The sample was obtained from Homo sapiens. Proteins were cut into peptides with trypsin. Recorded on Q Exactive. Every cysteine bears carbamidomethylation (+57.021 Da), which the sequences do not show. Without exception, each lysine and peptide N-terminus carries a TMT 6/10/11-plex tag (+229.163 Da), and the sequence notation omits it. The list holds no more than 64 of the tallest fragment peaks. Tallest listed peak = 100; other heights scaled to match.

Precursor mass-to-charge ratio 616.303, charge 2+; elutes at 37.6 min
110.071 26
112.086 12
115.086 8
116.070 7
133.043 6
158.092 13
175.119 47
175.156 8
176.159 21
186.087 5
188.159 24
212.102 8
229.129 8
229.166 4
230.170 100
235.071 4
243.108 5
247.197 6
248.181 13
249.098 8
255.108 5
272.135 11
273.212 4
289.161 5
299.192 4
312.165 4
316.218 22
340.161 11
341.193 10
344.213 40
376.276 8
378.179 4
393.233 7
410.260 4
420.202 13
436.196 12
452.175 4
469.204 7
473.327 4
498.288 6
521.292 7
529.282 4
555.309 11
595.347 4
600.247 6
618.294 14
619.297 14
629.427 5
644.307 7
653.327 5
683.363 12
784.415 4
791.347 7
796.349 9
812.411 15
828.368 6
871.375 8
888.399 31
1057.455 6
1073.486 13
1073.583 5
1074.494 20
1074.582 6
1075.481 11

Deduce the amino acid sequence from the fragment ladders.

The precursor m/z of 616.303 at charge 2+ translates to a neutral mass of 1230.591 Da.

y ions, from the C-terminus, starting at water plus a proton (19.018):
y1 175.119: +156.101 = R
y2 289.161: +114.042 = N
y3 420.202: +131.041 = M
y 791.347: +371.145 = a stretch of undetermined residues
y 888.399: +97.052 = P
Subtracting the last y ion from MH+: 343.20 = N with the terminal +229.16

Reading from the N-terminal end, the b series starts at a proton (1.007):
b1 344.213: +343.206 = N with the terminal +229.16
b3 498.288: +154.075 = a gap, perhaps G + P
b4 555.309: +57.021 = G
b5 683.363: +128.054 = Q
b6 812.411: +129.048 = E
From the final b ion to the full peptide (MH+, water subtracted): 401.18 = a stretch of undetermined residues

Joining the ladders at b 498.288 and y 791.347: 57.03 = G

Matched to NPGGQEMNR, 1230.598 Da calc.

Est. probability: 99%
What each peak is: 175.12 (y1) | 289.16 (y2) | 420.20 (y3) | 791.35 (y7) | 888.40 (y8) | 344.21 (b1) | 498.29 (b3) | 555.31 (b4) | 683.36 (b5) | 812.41 (b6) | 158.09 (y1-NH3) | 272.14 (y2-NH3) | 871.38 (y8-NH3) | 316.22 (a1) | 784.42 (a6) | 212.10 (int. PGG) | 243.11 (int. GGQ) | 340.16 (int. PGGQ) | 469.20 (int. PGGQE) | 600.25 (int. PGGQEM) | 112.09 (imm R-NH3) | 230.17 (intact tag)